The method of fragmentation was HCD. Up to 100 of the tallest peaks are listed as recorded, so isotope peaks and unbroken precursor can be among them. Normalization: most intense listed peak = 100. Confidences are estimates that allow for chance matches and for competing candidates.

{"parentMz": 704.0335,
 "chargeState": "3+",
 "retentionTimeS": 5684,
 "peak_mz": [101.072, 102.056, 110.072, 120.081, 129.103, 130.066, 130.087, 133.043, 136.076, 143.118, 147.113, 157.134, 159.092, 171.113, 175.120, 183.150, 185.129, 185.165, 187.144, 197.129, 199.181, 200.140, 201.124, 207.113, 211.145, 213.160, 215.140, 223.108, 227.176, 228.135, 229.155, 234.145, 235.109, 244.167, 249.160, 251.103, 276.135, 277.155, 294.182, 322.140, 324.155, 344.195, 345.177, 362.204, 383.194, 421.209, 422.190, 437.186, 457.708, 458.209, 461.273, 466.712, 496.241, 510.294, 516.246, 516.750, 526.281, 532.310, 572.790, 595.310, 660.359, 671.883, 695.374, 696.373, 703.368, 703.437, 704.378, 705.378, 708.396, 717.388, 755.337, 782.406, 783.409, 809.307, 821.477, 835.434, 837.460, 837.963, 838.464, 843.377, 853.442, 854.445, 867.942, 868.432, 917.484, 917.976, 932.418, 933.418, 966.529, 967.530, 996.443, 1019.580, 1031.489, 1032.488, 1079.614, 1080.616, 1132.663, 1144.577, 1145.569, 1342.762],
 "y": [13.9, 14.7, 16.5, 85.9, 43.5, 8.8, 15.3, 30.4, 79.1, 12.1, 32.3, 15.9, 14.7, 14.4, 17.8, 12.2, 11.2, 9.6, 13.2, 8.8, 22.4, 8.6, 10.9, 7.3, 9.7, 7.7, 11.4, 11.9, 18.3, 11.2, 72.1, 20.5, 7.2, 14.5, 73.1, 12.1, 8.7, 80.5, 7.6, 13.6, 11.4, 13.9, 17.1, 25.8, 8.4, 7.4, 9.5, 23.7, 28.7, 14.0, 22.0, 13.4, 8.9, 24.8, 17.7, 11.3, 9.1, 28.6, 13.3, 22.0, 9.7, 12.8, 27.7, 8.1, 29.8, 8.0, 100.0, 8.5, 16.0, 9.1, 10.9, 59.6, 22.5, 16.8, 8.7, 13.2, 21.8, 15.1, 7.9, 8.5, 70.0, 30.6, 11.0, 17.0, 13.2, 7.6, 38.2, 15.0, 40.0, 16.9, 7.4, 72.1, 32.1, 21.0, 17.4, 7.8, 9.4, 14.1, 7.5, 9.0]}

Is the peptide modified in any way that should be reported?
Yes, specifically carbamidomethylation on C3.

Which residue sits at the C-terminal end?
K = lysine.

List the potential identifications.
IYC[Carbamidomethyl]PPETAVLLASYAVQSK
Conf.: 0.99
Other candidates: none

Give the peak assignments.
101.072 is imm Q, 102.056 is imm E, 129.103 is y1-H2O, 130.087 is y1-NH3, 133.043 is imm C(cam), 136.076 is imm Y, 143.118 is internal AV-CO, 147.113 is y1, 157.134 is internal LA-CO, 171.113 is internal AV, 185.129 is internal LA, 185.165 is internal VL-CO, 199.181 is internal LL-CO, 200.140 is internal VQ-CO, 207.113 is internal YA-CO, 213.160 is internal VL, 223.108 is internal SY-CO, 227.176 is internal LL, 228.135 is internal VQ, 234.145 is y2, 235.109 is internal YA, 249.160 is a2, 251.103 is internal SY, 277.155 is b2, 322.140 is internal ASY, 324.155 is internal PPE, 344.195 is y3-H2O, 345.177 is y3-NH3, 362.204 is y3, 383.194 is y7-NH3²⁺, 421.209 is internal SYAV, 437.186 is b3, 461.273 is y4, 496.241 is internal PPETA, 532.310 is y5, 595.310 is internal PPETAV, 695.374 is y6, 696.373 is y6 13C, 782.406 is y7, 783.409 is y7 13C, 835.434 is y8-H2O, 837.460 is y16²⁺, 837.963 is y16²⁺ 13C, 838.464 is y16²⁺ 13C2, 843.377 is b7-H2O, 853.442 is y8, 854.445 is y8 13C, 917.484 is y17²⁺, 932.418 is b8, 933.418 is b8 13C, 966.529 is y9, 967.530 is y9 13C, 1031.489 is b9, 1032.488 is b9 13C, 1079.614 is y10, 1080.616 is y10 13C, 1144.577 is b10